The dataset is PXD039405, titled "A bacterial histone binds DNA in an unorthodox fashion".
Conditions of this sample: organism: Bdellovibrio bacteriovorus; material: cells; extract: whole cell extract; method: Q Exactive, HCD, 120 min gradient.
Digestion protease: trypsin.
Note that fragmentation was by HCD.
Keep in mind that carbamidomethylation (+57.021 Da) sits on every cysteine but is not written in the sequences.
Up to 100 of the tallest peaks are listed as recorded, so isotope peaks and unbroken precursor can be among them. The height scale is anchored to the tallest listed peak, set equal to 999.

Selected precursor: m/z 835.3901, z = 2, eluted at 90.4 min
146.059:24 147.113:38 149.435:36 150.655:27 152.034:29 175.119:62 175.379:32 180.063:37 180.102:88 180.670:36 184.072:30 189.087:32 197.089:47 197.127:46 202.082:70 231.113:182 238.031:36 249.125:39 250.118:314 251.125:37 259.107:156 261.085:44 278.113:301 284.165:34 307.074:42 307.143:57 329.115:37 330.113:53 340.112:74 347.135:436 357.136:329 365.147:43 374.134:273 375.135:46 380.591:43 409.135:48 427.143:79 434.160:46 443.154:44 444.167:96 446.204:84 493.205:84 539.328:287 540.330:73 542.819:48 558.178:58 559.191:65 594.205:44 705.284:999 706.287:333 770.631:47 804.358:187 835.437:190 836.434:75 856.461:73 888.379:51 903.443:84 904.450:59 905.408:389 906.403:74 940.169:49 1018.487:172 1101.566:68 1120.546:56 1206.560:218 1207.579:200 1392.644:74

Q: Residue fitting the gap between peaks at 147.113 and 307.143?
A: Difference 160.030, in line with cysteine (C) with carbamidomethylation (residue mass 160.031).

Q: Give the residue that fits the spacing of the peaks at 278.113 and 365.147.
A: The observed gap, 87.034, agrees with the residue mass of serine (S), 87.032.

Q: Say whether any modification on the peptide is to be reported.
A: None to report.

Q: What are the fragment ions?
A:
ion	m/z
y1	147.113
int ST	189.087
int VP	197.127
a2	250.118
a2 iso1	251.125
b2-NH3	261.085
b2	278.113
y2	307.143
b3-H2O	347.135
b3	365.147
b4-H2O	446.204
y4	493.205
y6	705.284
y6 iso1	706.287
y7	804.358
y8-NH3	888.379
y8	905.408
y8 iso1	906.403
y9	1018.487
y11	1206.560
y13	1392.644

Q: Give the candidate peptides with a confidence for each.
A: NYSVSTITVPDDACK
Conf.: secure

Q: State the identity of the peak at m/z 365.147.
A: The peak at m/z 365.147 comes from b3, that is, the first 3 residues (NYS), charge 1+.

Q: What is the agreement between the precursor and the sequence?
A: Compared with the calculated m/z (835.3905), the error amounts to -0.5 ppm.

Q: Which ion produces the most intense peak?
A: The annotation at m/z 705.284 is y6, which stands for the last 6 residues (PDDACK), charge 1+.

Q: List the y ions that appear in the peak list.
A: y1, y2, y4, y6, y7, y8, y9, y11 and y13.